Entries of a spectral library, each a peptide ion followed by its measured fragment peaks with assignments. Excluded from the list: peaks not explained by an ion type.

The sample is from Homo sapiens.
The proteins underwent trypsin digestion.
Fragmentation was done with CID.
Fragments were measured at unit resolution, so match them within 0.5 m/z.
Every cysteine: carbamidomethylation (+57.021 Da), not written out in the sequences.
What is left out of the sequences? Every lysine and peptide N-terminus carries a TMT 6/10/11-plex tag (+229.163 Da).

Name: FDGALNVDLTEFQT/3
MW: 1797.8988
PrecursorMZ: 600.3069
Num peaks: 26
367.33 17 b(5)^2
377.24 16 b(1)
395.27 8 y(3)
467.83 10 y(8)-H2O^2
473.92 100 b(7)^2
506.21 17 y(4)-H2O
524.13 9 y(4)
531.50 26 b(8)^2
607.25 16 y(5)-H2O
620.28 33 b(4)
621.32 8 b(4) isotope
625.22 13 y(5)
638.23 27 b(10)^2
694.02 69 b(11)-H2O^2
702.79 10 b(11)^2
720.31 12 y(6)-H2O
733.31 26 b(5)
734.51 14 b(5) isotope
738.33 7 y(6)
776.62 32 b(12)^2
840.70 13 b(13)^2
847.39 39 b(6)
848.58 13 b(6) isotope
853.33 30 y(7)
854.36 12 y(7) isotope
1061.55 10 b(8)
ID confidence: confident, 99%